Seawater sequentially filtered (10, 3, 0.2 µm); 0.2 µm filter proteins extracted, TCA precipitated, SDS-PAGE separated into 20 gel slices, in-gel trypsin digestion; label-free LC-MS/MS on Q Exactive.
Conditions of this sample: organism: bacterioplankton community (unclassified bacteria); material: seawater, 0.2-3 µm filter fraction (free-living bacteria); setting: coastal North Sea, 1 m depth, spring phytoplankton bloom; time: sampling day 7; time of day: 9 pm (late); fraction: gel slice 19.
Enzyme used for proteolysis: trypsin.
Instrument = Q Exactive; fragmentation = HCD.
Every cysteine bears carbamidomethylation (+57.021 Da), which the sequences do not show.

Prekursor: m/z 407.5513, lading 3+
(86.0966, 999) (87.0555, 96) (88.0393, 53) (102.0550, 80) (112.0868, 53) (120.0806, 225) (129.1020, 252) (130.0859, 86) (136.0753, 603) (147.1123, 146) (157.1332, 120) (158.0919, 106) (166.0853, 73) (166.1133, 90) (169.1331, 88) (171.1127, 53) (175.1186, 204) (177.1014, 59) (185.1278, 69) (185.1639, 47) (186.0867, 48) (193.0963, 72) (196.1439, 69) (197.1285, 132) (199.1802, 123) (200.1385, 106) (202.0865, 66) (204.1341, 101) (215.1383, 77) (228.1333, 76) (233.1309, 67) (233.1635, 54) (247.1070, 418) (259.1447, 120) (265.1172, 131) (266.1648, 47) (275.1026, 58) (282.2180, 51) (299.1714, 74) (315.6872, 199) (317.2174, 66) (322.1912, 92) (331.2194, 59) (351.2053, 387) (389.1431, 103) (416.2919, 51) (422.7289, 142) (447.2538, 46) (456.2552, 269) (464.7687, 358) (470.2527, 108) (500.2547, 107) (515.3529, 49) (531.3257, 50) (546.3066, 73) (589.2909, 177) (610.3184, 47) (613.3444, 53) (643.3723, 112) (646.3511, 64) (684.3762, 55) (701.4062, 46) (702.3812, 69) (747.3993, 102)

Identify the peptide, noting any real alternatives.
1. EYNIALGERR	near certain, 99%

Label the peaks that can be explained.
imm. L/I at 86.0966 | imm. N at 87.0555 | a1 at 102.0550 | imm. R-NH3 at 112.0868 | imm. Y at 136.0753 | internal-IA-CO at 157.1332 | y1-NH3 at 158.0919 | y2^2 at 166.1133 | internal-LG at 171.1127 | y1 at 175.1186 | internal-IA at 185.1278 | internal-NI-CO at 200.1385 | internal-NI at 228.1333 | y4^2 at 259.1447 | a2 at 265.1172 | b2-H2O at 275.1026 | internal-NIA at 299.1714 | y5^2 at 315.6872 | y2 at 331.2194 | y6^2 at 351.2053 | b3-H2O at 389.1431 | y8-NH3^2 at 456.2552 | y8^2 at 464.7687 | y4-NH3 at 500.2547 | y5-NH3 at 613.3444 | y6-NH3 at 684.3762 | y6 at 701.4062

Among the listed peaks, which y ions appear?
y1, y2, y4, y5, y6 and y8.

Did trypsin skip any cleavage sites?
1 left uncut: after R9.